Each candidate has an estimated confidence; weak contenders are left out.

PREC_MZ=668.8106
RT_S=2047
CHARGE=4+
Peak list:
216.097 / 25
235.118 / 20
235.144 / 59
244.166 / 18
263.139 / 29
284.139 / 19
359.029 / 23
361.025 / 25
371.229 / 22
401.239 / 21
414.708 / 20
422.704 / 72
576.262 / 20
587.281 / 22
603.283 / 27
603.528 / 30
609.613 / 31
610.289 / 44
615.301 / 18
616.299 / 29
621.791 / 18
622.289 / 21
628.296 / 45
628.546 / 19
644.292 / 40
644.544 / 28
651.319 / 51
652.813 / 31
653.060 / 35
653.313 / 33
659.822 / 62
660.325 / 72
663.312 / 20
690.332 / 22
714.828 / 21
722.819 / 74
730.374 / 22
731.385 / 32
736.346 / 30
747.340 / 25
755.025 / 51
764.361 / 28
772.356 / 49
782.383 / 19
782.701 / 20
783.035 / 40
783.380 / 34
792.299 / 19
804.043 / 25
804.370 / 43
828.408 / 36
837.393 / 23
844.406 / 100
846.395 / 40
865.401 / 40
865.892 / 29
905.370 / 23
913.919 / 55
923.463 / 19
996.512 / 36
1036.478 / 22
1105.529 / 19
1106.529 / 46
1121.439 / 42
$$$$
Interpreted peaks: no ion series assigned
Best match: no confident match

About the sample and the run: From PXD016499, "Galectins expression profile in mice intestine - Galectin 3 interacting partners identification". organism=Mus musculus. Sample conditions: strain: C57BL/6; material: jejunum enterocytes. The proteins underwent trypsin digestion. MS2 fragmentation method: HCD.